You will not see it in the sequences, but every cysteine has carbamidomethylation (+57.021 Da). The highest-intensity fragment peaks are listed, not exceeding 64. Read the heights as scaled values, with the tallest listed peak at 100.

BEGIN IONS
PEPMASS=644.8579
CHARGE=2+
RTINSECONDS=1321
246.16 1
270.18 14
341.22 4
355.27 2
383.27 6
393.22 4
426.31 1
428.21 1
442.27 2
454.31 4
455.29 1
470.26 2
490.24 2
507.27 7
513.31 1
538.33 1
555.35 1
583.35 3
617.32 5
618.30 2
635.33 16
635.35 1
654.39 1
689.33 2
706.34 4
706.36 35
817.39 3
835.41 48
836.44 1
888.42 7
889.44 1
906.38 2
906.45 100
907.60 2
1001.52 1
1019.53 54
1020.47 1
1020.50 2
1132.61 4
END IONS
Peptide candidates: {"GVIIAEAQNFAR": "99%"}
Mods: none | Theoretical neutral mass: 1287.6935 Da | Mass error: +6.0 ppm | Share of listed intensity explained: 89% | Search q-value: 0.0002 | Observed mass: 1287.701 Da | Order not shown by the fragments: G1-V2, A11-R12
Marked peaks: 246.16 [y2], 270.18 [b3], 355.27 [a4], 383.27 [b4], 393.22 [y3], 426.31 [a5], 454.31 [b5], 490.24 [y4-NH3], 507.27 [y4], 555.35 [a6], 583.35 [b6], 618.30 [y5-NH3], 635.33 [y5], 654.39 [b7], 689.33 [y6-NH3], 706.36 [y6], 817.39 [y7-H2O], 835.41 [y7], 906.45 [y8], 1001.52 [y9-H2O], 1019.53 [y9], 1132.61 [y10]

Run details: Proteolytic enzyme: trypsin. Data were collected on timsTOF Pro.